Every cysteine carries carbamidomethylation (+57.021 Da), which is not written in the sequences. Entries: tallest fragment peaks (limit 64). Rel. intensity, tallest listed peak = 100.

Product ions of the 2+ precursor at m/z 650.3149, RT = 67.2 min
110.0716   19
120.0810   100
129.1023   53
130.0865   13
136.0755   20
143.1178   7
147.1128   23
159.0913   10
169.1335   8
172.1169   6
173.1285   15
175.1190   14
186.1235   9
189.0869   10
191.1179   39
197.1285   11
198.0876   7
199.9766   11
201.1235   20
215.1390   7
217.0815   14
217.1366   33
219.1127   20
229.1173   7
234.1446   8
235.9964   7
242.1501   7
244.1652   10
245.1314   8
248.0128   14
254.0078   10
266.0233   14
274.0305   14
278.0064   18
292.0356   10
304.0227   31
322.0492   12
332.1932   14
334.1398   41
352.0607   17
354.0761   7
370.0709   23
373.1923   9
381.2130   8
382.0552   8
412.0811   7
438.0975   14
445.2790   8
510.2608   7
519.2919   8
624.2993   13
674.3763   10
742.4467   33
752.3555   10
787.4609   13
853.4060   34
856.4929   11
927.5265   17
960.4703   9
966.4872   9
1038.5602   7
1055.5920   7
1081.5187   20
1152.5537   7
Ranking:
1. FADLTQNEFSK, near certain, 99%
Elemental formula: C58H86N14O20
Theoretical neutral mass: 1298.6143 Da
Explained intensity: 40%
Bond coverage: 10 of 10
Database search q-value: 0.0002
Source protein: C1 family cathepsin F10 (A0A0B5ITV2)
Residues: 984-994
Organism: Tenebrio molitor
Observed mass: 1298.615 Da
Residues the ladder does not order: none
Assigned peaks: 147.1128 is y1 | 234.1446 is y2 | 381.2130 is y3 | 510.2608 is y4 | 624.2993 is y5 | 752.3555 is y6 | 853.4060 is y7 | 966.4872 is y8 | 1081.5187 is y9 | 1152.5537 is y10 | 219.1127 is b2 | 334.1398 is b3 | 129.1023 is y1-H2O | 130.0865 is y1-NH3 | 191.1179 is a2 | 120.0810 is immonium F
Apparently also in the isolation window: MLQANPSLLGQK (2+, m/z 650.36): 245.1314 is b2 | 332.1932 is y3 | 373.1923 is b3 | 445.2790 is y4 | 742.4467 is y7 | 856.4929 is y8 | 927.5265 is y9

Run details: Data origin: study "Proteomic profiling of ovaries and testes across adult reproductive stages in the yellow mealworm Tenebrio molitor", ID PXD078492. Material from Tenebrio molitor was analysed. Sample details: material: ovary; time: 1 days post-eclosion. The peptides result from digestion with trypsin. Fragment spectra were generated by HCD and measured on Q Exactive HF.